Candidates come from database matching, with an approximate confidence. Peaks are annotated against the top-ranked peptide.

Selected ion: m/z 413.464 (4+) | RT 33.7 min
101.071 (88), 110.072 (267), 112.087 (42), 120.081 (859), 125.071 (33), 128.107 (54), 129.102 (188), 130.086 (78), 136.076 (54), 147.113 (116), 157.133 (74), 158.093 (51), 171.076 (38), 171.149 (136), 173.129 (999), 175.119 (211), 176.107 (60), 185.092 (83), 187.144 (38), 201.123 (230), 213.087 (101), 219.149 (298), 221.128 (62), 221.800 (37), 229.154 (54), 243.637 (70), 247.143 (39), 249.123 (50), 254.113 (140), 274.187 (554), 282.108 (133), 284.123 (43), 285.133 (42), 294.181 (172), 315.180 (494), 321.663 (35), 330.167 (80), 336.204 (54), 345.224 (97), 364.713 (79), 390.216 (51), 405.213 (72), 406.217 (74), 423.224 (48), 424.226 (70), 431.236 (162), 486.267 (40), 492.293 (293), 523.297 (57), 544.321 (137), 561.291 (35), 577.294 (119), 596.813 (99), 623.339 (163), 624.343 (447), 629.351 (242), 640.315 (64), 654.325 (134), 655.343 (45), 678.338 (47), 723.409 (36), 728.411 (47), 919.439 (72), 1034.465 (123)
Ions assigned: immonium F (120.081); y(2) (274.187); a(2) (219.149); immonium H (110.072); y(1) (175.119); y(11)^2+ (654.325); y(10)^2+ (596.813); y(4)^2+ (243.637); y(6)^2+ (390.216); y(1)-17 (158.093); internal PDA (284.123); immonium R-17 (112.087); y(4) (486.267); b(2) (247.143); y(9)^2+ (561.291)
Proposed peptide: FVPDALNDRHPDVR
How sure: 0.99
Chemical formula: C72H111N23O22; Explained intensity: 31%; Backbone bonds with an ion: 8 of 13; Measured neutral mass: 1649.827 Da

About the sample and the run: Organism of origin: Homo sapiens. Recorded for this sample: material: liver tissue; method: LC-MS/MS, Q Exactive HF. Which fragmentation method? HCD.